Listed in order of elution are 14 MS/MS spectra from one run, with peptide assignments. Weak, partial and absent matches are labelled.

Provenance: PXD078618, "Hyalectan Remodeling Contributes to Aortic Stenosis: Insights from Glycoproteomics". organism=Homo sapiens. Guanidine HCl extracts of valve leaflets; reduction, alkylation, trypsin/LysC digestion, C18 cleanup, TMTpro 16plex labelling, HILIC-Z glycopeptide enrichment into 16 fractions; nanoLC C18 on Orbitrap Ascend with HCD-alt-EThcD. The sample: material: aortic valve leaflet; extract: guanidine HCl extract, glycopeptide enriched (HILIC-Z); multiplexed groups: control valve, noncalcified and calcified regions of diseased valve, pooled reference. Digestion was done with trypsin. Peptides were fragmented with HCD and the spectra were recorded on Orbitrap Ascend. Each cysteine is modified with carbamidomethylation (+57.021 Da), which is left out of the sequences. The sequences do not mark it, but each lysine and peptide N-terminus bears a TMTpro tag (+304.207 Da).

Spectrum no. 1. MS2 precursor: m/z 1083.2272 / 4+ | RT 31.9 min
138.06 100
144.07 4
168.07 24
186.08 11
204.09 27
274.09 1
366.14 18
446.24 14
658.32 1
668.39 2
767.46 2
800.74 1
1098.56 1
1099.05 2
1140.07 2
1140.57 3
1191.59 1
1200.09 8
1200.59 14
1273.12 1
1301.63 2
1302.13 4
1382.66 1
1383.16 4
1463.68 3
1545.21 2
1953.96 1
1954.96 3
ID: TVYVHAN[+2133.7717]QTGYPDPSSR [90%]
Mass error: +3.4 ppm
Explained intensity: 94%
Backbone bonds with an ion: 4 of 16
From protein: Aggrecan core protein (ACAN, P16112)
Peaks accounted for: ox HexNAc fragment at 138.06 | ox HexNAc fragment at 144.07 | ox HexNAc-2H2O at 168.07 | ox HexNAc-H2O at 186.08 | ox HexNAc at 204.09 | ox HexHexNAc at 366.14 | y4 at 446.24 | y6 at 658.32 | b3 at 668.39 | b4 at 767.46 | Y0++ at 1098.56 | Y0++ isotope at 1099.05 | Y1++ at 1200.09 | Y1++ isotope at 1200.59 | Y1+Fuc++ at 1273.12 | Y2++ at 1301.63 | Y2++ isotope at 1302.13 | Y3++ at 1382.66 | Y3++ isotope at 1383.16 | Y4++ at 1463.68

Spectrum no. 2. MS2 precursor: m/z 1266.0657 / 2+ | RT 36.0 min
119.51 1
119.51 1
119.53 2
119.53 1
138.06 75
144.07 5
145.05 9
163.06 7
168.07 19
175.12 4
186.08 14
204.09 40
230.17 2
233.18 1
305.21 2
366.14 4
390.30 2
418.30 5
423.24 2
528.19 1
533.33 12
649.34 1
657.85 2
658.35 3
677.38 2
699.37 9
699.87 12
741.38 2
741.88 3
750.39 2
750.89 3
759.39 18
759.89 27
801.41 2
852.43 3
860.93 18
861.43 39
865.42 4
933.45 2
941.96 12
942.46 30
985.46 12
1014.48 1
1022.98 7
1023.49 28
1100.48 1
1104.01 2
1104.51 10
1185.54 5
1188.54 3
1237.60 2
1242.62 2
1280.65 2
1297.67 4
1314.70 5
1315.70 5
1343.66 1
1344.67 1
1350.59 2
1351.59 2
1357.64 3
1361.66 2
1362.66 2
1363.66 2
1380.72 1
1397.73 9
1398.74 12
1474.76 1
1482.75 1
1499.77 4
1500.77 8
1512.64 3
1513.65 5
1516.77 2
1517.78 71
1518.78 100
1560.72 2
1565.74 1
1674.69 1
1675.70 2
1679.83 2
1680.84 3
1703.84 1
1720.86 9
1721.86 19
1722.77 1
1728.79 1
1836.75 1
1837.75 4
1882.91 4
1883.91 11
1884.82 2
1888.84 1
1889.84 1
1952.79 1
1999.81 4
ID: LDGSTN[+1216.4229]FTR [90%]
Mass error: +1.6 ppm
Explained intensity: 59%
Backbone bonds with an ion: 5 of 8
From protein: Fibroleukin (FGL2, Q14314)
Peaks accounted for: ox HexNAc fragment at 138.06 | ox HexNAc fragment at 144.07 | ox HexNAc-2H2O at 168.07 | y1 at 175.12 | ox HexNAc-H2O at 186.08 | ox HexNAc at 204.09 | whole tag at 305.21 | ox HexHexNAc at 366.14 | a1 at 390.30 | b1 at 418.30 | y3 at 423.24 | ox Hex2HexNAc at 528.19 | b2 at 533.33 | Y0++ at 657.85 | Y0++ isotope at 658.35 | b4 at 677.38 | Y1++ at 759.39 | Y1++ isotope at 759.89 | Y2++ at 860.93 | Y3++ at 941.96 | Y4++ at 1022.98 | Y5++ at 1104.01 | Y0 at 1314.70 | Y0 isotope at 1315.70 | Y1 at 1517.78 | Y1 isotope at 1518.78 | Y2 at 1720.86 | Y3 at 1882.91

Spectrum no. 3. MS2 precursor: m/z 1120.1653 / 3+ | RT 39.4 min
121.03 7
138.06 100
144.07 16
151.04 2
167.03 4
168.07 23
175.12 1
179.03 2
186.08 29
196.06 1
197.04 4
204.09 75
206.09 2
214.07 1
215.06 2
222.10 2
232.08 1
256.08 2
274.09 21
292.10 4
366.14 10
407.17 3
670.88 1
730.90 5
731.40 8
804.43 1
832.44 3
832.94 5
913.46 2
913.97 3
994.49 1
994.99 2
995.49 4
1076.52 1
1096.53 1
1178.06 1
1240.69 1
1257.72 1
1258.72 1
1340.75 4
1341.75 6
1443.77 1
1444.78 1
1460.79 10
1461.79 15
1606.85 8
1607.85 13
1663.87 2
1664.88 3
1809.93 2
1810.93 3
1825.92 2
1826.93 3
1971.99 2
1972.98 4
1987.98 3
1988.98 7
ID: no confident match

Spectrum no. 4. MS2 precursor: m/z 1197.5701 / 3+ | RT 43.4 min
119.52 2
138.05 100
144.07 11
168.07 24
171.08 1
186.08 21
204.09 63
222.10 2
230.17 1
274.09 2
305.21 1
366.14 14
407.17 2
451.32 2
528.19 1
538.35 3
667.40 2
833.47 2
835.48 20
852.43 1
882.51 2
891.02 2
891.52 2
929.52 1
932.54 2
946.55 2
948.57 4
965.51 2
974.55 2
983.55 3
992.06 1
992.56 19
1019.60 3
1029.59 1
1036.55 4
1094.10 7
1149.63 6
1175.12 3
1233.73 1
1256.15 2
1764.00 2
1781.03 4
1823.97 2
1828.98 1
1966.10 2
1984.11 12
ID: NETLALPAESK carrying about 1810 Da of N-glycan of unsettled composition [90%]
Peaks accounted for: ox HexNAc fragment at 138.05 | ox HexNAc fragment at 144.07 | ox HexNAc-2H2O at 168.07 | ox HexNAc-H2O at 186.08 | ox HexNAc at 204.09 | whole tag at 305.21 | ox HexHexNAc at 366.14 | y1 at 451.32 | ox Hex2HexNAc at 528.19 | y2 at 538.35 | y3 at 667.40 | b5 at 833.47 | y5 at 835.48 | Y0++ at 891.02 | Y0++ isotope at 891.52 | b6-NH3 at 929.52 | b6 at 946.55 | y6 at 948.57 | Y1++ at 992.56 | y7 at 1019.60 | Y2++ at 1094.10 | Y3++ at 1175.12 | y9 at 1233.73 | Y4++ at 1256.15 | Y0 at 1781.03 | Y1 at 1984.11

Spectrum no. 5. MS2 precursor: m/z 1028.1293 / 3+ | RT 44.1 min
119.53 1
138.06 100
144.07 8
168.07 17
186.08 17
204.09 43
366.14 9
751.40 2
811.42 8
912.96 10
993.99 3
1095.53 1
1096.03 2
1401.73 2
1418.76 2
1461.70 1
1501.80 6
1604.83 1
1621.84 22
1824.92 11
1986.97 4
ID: unknown

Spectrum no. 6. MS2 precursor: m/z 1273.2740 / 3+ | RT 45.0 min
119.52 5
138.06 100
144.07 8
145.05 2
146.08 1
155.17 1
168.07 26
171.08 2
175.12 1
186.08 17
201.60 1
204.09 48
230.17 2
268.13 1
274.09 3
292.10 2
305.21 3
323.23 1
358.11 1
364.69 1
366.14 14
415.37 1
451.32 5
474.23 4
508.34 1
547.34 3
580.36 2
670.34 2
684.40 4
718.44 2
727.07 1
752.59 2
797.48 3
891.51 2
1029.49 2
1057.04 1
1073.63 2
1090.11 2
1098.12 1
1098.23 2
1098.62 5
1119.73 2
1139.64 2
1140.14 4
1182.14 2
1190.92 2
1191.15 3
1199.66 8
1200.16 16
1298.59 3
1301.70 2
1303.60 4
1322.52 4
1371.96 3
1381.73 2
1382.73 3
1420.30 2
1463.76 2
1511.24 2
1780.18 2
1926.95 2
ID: LEHLYLNNNSIEK plus an N-glycan near 1623 Da; its composition is open [90%]
Peaks accounted for: ox HexNAc fragment at 138.06 | ox HexNAc fragment at 144.07 | ox HexNAc-2H2O at 168.07 | ox HexNAc-H2O at 186.08 | ox HexNAc at 204.09 | whole tag at 305.21 | ox HexHexNAc at 366.14 | y1 at 451.32 | b2 at 547.34 | y2 at 580.36 | b3 at 684.40 | b4 at 797.48 | b6 at 1073.63 | Y0++ at 1098.12 | Y1++ at 1199.66 | Y1++ isotope at 1200.16 | b8 at 1301.70 | y9-NH3 at 1381.73

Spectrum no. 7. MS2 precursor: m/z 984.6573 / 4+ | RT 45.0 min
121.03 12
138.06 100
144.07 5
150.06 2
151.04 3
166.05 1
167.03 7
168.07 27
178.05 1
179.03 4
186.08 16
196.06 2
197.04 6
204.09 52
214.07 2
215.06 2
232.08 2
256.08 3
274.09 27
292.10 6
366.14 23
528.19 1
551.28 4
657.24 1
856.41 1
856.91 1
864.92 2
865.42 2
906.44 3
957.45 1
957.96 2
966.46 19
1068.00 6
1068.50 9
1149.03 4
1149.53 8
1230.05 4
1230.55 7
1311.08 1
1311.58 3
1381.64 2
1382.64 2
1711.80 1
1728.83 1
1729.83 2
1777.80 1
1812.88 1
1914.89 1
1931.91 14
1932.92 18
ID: unidentified

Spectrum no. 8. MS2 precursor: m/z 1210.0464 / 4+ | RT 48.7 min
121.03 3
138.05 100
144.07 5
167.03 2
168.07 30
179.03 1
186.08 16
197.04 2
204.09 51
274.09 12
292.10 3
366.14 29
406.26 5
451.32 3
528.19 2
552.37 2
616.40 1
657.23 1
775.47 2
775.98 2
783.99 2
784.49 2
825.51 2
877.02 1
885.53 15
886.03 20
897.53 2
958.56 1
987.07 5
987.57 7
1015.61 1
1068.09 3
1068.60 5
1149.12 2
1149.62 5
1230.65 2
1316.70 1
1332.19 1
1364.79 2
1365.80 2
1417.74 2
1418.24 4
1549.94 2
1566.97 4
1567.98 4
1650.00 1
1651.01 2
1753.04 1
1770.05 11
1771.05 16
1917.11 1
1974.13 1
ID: TPLTANITK carrying about 3268 Da of N-glycan of unsettled composition, taking the precursor as the M+2 isotope peak [90%]
Peaks accounted for: ox HexNAc fragment at 138.05 | ox HexNAc fragment at 144.07 | ox HexNAc-2H2O at 168.07 | ox HexNAc-H2O at 186.08 | ox HexNAc at 204.09 | ox NeuAc-H2O at 274.09 | ox NeuAc at 292.10 | ox HexHexNAc at 366.14 | b1 at 406.26 | y1 at 451.32 | ox Hex2HexNAc at 528.19 | y2 at 552.37 | b3 at 616.40 | ox HexHexNAcNeuAc at 657.23 | Y0++ at 783.99 | Y0++ isotope at 784.49 | Y1++ at 885.53 | Y1++ isotope at 886.03 | Y1+Fuc++ at 958.56 | Y2++ at 987.07 | Y2++ isotope at 987.57 | b7 at 1015.61 | Y3++ at 1068.09 | Y3++ isotope at 1068.60 | Y4++ at 1149.12 | Y4++ isotope at 1149.62 | Y0 at 1566.97 | Y0 isotope at 1567.98 | Y1 at 1770.05 | Y1 isotope at 1771.05

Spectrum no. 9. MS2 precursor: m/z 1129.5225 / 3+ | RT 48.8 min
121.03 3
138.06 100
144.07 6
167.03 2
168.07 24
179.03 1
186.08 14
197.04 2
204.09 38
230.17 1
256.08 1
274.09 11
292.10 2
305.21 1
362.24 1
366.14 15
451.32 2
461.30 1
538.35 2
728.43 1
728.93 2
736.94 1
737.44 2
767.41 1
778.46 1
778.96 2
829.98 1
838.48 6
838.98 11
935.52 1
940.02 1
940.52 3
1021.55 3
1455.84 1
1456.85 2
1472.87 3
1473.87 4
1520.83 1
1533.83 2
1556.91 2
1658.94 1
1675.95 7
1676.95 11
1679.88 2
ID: GVNFN[+1913.6770]VSK [90%]
Mass error: +1.2 ppm
Explained intensity: 88%
Backbone bonds with an ion: 4 of 7
From protein: Plasma kallikrein (KLKB1, P03952)
Peaks accounted for: ox HexNAc fragment at 138.06 | ox HexNAc fragment at 144.07 | ox HexNAc-2H2O at 168.07 | ox HexNAc-H2O at 186.08 | ox HexNAc at 204.09 | ox NeuAc-H2O at 274.09 | ox NeuAc at 292.10 | whole tag at 305.21 | b1 at 362.24 | ox HexHexNAc at 366.14 | y1 at 451.32 | b2 at 461.30 | y2 at 538.35 | Y0++ at 736.94 | Y0++ isotope at 737.44 | Y1++ at 838.48 | Y1++ isotope at 838.98 | b6 at 935.52 | Y2++ at 940.02 | Y0 at 1472.87 | Y0 isotope at 1473.87 | Y1 at 1675.95 | Y1 isotope at 1676.95

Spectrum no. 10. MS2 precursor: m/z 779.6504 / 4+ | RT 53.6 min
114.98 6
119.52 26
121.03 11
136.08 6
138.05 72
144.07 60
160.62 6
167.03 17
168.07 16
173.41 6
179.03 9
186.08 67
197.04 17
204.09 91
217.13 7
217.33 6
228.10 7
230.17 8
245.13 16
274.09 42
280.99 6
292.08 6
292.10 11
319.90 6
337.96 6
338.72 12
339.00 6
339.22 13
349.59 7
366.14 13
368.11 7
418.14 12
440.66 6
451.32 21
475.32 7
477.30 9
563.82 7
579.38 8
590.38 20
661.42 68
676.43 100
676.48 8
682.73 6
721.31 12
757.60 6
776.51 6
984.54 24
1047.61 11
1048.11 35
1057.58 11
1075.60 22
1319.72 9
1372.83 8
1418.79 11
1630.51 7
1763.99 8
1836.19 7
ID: ATLAPSETPFVPQK plus O-linked sugar of composition HexNAc2Hex2NeuAc1 (+1021.360 Da), site not determined [90%]
Peaks accounted for: ox HexNAc fragment at 138.05 | ox HexNAc fragment at 144.07 | ox HexNAc-2H2O at 168.07 | ox HexNAc-H2O at 186.08 | ox HexNAc at 204.09 | internal-PF-CO at 217.13 | internal-PF at 245.13 | ox NeuAc-H2O at 274.09 | ox NeuAc at 292.10 | y3++ at 338.72 | ox HexHexNAc at 366.14 | y1 at 451.32 | b2 at 477.30 | y2 at 579.38 | b3 at 590.38 | b4 at 661.42 | y3 at 676.43 | Y0++ at 1047.61 | b8-H2O at 1057.58 | b8 at 1075.60 | b10 at 1319.72 | b11 at 1418.79

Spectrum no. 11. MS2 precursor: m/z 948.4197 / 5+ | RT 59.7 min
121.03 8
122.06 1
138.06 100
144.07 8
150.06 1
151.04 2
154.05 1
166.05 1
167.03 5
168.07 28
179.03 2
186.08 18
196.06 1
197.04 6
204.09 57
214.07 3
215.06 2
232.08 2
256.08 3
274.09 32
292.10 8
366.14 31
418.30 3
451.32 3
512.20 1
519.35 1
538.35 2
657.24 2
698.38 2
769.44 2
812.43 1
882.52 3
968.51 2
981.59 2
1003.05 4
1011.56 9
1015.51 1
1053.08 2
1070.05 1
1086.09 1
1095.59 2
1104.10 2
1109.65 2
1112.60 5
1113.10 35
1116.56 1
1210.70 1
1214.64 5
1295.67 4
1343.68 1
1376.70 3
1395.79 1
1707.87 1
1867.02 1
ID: ITYSIVQTN[+2715.9626]CSK [90%]
Mass error: -2.5 ppm
Explained intensity: 85%
Backbone bonds with an ion: 10 of 11
From protein: Kininogen-1 (KNG1, P01042)
Peaks accounted for: ox HexNAc fragment at 138.06 | ox HexNAc fragment at 144.07 | ox HexNAc-2H2O at 168.07 | ox HexNAc-H2O at 186.08 | ox HexNAc at 204.09 | ox NeuAc-H2O at 274.09 | ox NeuAc at 292.10 | ox HexHexNAc at 366.14 | b1 at 418.30 | y1 at 451.32 | ox HexHexNAcFuc at 512.20 | b2 at 519.35 | y2 at 538.35 | ox HexHexNAcNeuAc at 657.24 | y3 at 698.38 | b4 at 769.44 | y4 at 812.43 | b5 at 882.52 | b6 at 981.59 | Y0++ at 1011.56 | b7 at 1109.65 | Y1++ at 1113.10 | b8 at 1210.70 | Y2++ at 1214.64 | Y3++ at 1295.67 | Y4++ at 1376.70

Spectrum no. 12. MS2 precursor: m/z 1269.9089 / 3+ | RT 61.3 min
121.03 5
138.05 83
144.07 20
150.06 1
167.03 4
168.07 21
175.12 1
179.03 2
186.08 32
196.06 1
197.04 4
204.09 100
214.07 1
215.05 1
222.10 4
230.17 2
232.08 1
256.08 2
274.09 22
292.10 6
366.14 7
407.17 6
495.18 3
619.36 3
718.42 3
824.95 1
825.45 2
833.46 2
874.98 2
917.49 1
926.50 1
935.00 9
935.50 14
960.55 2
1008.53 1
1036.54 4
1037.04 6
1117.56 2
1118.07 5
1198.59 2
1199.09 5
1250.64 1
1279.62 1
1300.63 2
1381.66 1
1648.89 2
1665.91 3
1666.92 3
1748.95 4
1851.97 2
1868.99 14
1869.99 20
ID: NASEIEVPFVTR, glycosylated (about 2142 Da of glycan, composition uncertain) [90%]
Peaks accounted for: ox HexNAc fragment at 138.05 | ox HexNAc fragment at 144.07 | ox HexNAc-2H2O at 168.07 | y1 at 175.12 | ox HexNAc-H2O at 186.08 | ox HexNAc at 204.09 | ox NeuAc-H2O at 274.09 | ox NeuAc at 292.10 | ox HexHexNAc at 366.14 | y5 at 619.36 | y6 at 718.42 | Y0++ at 833.46 | Y1++ at 935.00 | Y1++ isotope at 935.50 | y8 at 960.55 | Y2++ at 1036.54 | Y2++ isotope at 1037.04 | Y3++ at 1117.56 | Y4++ at 1198.59 | Y4++ isotope at 1199.09 | Y5++ at 1279.62 | Y0 at 1665.91 | Y0 isotope at 1666.92 | Y1 at 1868.99 | Y1 isotope at 1869.99

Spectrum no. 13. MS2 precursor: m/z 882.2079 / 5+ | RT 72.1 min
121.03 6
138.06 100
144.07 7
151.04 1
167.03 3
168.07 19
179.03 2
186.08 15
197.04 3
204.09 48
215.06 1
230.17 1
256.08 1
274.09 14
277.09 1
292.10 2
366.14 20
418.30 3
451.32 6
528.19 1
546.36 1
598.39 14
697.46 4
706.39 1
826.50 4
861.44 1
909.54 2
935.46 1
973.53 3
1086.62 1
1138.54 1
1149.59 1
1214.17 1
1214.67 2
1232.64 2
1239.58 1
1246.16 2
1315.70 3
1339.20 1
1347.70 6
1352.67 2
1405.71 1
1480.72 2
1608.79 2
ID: LGACN[+1913.6770]DTLQQLM[+15.9949]EVFK via the M+2 peak [90%]
Explained intensity: 89%
Backbone bonds with an ion: 12 of 15
From protein: Antithrombin-III (SERPINC1, P01008)
Peaks accounted for: ox HexNAc fragment at 138.06 | ox HexNAc fragment at 144.07 | ox HexNAc-2H2O at 168.07 | ox HexNAc-H2O at 186.08 | ox HexNAc at 204.09 | ox NeuAc-H2O at 274.09 | internal-M[+15.9949]E at 277.09 | ox NeuAc at 292.10 | ox HexHexNAc at 366.14 | b1 at 418.30 | y1 at 451.32 | ox Hex2HexNAc at 528.19 | b3 at 546.36 | y2 at 598.39 | y3 at 697.46 | b4 at 706.39 | y4 at 826.50 | y5-CH4SO at 909.54 | b6 at 935.46 | y5 at 973.53 | y6 at 1086.62 | b8 at 1149.59 | y7 at 1214.67 | Y0++ at 1246.16 | Y1++ at 1347.70 | b10 at 1405.71

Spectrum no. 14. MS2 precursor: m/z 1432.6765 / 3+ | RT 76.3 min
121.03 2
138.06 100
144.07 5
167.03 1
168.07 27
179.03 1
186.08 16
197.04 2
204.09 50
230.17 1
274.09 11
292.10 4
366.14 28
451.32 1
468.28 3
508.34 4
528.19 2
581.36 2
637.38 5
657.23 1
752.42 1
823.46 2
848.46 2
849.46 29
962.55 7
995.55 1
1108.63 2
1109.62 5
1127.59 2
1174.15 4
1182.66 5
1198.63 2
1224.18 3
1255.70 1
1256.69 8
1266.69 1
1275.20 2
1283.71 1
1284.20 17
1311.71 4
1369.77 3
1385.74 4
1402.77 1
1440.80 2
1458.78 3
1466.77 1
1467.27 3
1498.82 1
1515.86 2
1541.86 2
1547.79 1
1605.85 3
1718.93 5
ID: YLGNATAIFFLPDEGK with an N-glycan of about 1931 Da, composition not settled, taking the precursor as the M+1 isotope peak [90%]
Peaks accounted for: ox HexNAc fragment at 138.06 | ox HexNAc fragment at 144.07 | ox HexNAc-2H2O at 168.07 | ox HexNAc-H2O at 186.08 | ox HexNAc at 204.09 | ox HexHexNAc at 366.14 | y1 at 451.32 | b1 at 468.28 | y2 at 508.34 | ox Hex2HexNAc at 528.19 | b2 at 581.36 | y3 at 637.38 | b4 at 752.42 | b5 at 823.46 | y5 at 849.46 | y6 at 962.55 | b7 at 995.55 | b8 at 1108.63 | y7 at 1109.62 | Y0++ at 1182.66 | b9 at 1255.70 | y8 at 1256.69 | Y1++ at 1284.20 | y9 at 1369.77 | b10-NH3 at 1385.74 | b10 at 1402.77 | y10 at 1440.80 | Y2+Fuc++ at 1458.78 | Y3++ at 1466.77 | Y3++ isotope at 1467.27 | b11-NH3 at 1498.82 | b11 at 1515.86 | y11 at 1541.86 | Y4++ at 1547.79